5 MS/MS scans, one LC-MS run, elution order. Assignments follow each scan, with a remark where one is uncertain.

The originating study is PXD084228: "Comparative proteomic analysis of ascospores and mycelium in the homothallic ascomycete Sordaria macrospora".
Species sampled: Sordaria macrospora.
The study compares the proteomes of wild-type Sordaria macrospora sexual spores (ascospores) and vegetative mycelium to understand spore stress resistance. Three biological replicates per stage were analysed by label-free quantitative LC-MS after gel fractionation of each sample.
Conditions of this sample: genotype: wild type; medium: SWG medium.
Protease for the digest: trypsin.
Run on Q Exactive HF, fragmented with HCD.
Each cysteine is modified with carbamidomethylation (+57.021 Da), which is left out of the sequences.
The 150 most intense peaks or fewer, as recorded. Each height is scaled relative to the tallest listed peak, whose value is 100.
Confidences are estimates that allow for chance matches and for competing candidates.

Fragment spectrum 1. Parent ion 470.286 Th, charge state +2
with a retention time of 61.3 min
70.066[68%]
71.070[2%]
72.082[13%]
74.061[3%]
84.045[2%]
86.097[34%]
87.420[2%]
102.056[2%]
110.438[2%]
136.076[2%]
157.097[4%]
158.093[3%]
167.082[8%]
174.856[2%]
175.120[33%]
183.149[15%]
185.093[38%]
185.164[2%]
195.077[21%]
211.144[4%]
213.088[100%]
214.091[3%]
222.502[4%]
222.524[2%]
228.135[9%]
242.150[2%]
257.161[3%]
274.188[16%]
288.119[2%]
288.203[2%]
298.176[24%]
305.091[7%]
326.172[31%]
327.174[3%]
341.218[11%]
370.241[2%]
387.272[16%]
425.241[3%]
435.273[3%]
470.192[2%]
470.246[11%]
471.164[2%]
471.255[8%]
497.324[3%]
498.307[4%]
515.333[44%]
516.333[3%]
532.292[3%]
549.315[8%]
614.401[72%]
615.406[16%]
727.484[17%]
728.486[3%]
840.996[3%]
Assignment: (+27.99)-SPIVQLVR, 90%
Bond coverage: 6 of 7
Peak assignments:
70.07 immonium P
71.07 immonium P isotope
72.08 immonium V
84.05 immonium Q-NH3
86.10 immonium L/I
158.09 y1-NH3+
175.12 y1+
183.15 int(PI-CO)
185.09 a2+
195.08 b2-H2O+
211.14 int(PI)
213.09 b2+
214.09 b2+ isotope
228.14 int(VQ)
242.15 int(QL)
257.16 y2-NH3+
274.19 y2+
298.18 a3+
326.17 b3+
327.17 b3+ isotope
341.22 int(IVQ)
387.27 y3+
425.24 b4+
497.32 y4-H2O+
498.31 y4-NH3+
515.33 y4+
516.33 y4+ isotope
614.40 y5+
615.41 y5+ isotope
727.48 y6+
728.49 y6+ isotope

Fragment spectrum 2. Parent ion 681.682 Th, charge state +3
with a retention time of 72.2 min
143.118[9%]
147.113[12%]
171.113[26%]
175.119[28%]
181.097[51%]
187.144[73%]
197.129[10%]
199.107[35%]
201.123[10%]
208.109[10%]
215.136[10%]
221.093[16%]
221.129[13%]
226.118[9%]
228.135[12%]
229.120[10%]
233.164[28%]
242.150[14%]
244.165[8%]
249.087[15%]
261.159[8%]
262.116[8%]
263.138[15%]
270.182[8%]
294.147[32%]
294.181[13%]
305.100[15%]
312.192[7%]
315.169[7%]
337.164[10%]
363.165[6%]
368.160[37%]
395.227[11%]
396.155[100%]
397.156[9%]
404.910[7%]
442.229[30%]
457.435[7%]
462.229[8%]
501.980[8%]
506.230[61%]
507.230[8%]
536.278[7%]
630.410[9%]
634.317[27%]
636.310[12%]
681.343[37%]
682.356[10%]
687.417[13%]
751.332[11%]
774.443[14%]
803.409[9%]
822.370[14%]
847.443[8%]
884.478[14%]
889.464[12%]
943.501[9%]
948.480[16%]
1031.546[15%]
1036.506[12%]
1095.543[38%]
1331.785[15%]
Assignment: (+27.99)-GYFIQPTIFTNVKPDM(+15.99)K, 85% / another sequence or form, 15%
Bond coverage: 9 of 16
Peak assignments:
147.11 y1+
221.09 a2+
249.09 b2+
294.15 y2+
294.18 int(PTI-H2O)
312.19 int(PTI)
315.17 int(TNV)
363.17 int(FTN)
368.16 a3+
396.16 b3+
397.16 b3+ isotope
442.23 y4-CH4SO+
506.23 y4+
507.23 y4+ isotope
634.32 y5+
847.44 y7+
884.48 y8-CH4SO+
889.46 y15-NH3++
948.48 b8+
1031.55 y9-CH4SO+
1095.54 b9+

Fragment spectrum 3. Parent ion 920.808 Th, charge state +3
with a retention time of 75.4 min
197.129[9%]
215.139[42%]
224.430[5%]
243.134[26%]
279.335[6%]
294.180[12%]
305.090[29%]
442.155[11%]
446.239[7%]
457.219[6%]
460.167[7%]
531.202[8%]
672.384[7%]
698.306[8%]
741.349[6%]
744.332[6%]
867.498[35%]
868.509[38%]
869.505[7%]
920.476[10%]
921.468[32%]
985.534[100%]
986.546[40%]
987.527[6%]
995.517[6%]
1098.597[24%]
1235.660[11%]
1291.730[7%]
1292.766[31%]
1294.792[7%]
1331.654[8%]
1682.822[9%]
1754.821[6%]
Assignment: ELYSTWLLASSDASHLPSEILSSPR at M+1, 90%
Bond coverage: 6 of 24
Peak assignments:
215.14 a2+
243.13 b2+
446.24 y4+
985.53 y9+
1098.60 y10+
1235.66 y11+
1682.82 y16+

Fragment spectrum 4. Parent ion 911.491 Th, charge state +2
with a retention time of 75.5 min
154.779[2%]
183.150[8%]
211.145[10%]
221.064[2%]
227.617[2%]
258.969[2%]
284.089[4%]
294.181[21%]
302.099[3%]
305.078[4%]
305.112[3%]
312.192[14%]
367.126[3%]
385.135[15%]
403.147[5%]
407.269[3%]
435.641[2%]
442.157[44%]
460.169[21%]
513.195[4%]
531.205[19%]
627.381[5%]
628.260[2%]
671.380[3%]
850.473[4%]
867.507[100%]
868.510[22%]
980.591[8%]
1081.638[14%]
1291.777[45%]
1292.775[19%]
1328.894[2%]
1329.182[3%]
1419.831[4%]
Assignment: (+27.99)-ASDTGAPITIPVGPATLGR, 85% / another sequence or form, 15%
Bond coverage: 9 of 18
Peak assignments:
183.15 int(PI-CO)
211.15 int(PI)
284.09 b3-H2O+
294.18 int(PIT-H2O)
302.10 b3+
312.19 int(PIT)
385.14 b4-H2O+
403.15 b4+
442.16 b5-H2O+
460.17 b5+
513.20 b6-H2O+
531.21 b6+
628.26 b7+
671.38 y7+
850.47 y9-NH3+
867.51 y9+
868.51 y9+ isotope
980.59 y10+
1081.64 y11+
1291.78 y13+
1292.78 y13+ isotope
1419.83 y15+

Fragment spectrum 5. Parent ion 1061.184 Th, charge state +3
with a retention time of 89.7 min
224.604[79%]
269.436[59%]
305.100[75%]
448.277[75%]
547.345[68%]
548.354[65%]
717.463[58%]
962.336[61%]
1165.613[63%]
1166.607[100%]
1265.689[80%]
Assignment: GLEPFFMTATLGTTDTCAVDDFAGIVSTLK at M+3, 60% / another sequence or form, 40%
Peak assignments:
448.28 y4+
547.35 y5+
548.35 y5+ isotope
717.46 y7+
1165.61 y11+
1166.61 y11+ isotope